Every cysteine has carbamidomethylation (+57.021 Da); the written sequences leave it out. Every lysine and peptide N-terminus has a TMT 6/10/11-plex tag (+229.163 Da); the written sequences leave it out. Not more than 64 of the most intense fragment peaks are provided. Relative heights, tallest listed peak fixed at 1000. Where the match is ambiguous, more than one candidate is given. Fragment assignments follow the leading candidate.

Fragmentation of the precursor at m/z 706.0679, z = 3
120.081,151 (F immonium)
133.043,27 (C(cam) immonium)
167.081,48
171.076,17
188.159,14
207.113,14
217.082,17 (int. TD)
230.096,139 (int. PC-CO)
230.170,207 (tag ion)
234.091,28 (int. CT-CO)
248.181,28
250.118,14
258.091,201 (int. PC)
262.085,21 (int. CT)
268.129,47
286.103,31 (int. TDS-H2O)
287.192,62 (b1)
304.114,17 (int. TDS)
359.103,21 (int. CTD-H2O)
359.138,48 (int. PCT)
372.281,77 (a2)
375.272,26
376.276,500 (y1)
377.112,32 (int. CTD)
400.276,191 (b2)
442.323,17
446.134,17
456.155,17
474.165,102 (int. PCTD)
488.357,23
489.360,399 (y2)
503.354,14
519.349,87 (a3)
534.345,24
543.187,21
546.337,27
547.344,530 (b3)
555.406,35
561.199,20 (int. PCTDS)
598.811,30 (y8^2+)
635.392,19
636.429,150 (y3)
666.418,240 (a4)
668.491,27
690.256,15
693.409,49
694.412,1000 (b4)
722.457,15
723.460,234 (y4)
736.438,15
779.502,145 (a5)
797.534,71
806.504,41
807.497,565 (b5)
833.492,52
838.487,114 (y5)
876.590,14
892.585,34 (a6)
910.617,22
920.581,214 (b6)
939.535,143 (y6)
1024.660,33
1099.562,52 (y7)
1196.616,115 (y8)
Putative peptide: GLFFILPCTDSFIK
Chance of being right: 99%
Molecular formula: C96[13C]8H160N18[15N]2O24S
Monoisotopic mass: 2115.1844 Da
Backbone bonds with an ion: 13 of 13
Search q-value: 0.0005
Protein: Stomatin (STOM, P27105)
Species: Homo sapiens
Measured neutral mass: 2115.182 Da
Cleavage: one end was not made by the enzyme

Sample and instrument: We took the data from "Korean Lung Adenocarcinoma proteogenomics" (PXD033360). Organism(s): Homo sapiens. Enzyme: trypsin. The instrument was Q Exactive, and the fragmentation method was HCD.